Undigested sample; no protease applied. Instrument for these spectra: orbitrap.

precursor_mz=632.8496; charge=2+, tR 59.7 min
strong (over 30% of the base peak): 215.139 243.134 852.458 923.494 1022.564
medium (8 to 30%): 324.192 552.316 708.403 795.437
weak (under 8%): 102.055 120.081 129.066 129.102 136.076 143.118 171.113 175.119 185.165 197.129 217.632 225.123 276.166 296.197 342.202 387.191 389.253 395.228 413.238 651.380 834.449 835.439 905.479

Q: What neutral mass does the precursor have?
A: A neutral mass of 1263.685 Da follows from (m/z − 1.00728) × 2.

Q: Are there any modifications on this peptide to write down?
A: The answer is no.

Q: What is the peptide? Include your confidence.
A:
#1 ELVAGSGVYITR, probability 0.99

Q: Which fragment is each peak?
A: a1 102.055, int. AG 129.066, immonium Y 136.076, int. VA-CO 143.118, int. VA 171.113, y1 175.119, a2 215.139, b2-H2O 225.123, b2 243.134, y2 276.166, b3-H2O 324.192, b3 342.202, y3 389.253, b4-H2O 395.228, b4 413.238, y4 552.316, y5 651.380, y6 708.403, y7 795.437, y8-H2O 834.449, y8-NH3 835.439, y8 852.458, y9-H2O 905.479, y9 923.494, y10 1022.564

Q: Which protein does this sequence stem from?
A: Nucleus accumbens-associated protein 2 (NACC2, Q96BF6), residues 347 to 358.

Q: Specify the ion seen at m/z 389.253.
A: Assignment for m/z 389.253: y3, i.e. the last 3 residues (ITR), charge 1+.

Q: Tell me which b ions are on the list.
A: b2, b3 and b4.

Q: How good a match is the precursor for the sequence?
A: Using the theoretical m/z of 632.8484, one obtains an error of +1.9 ppm.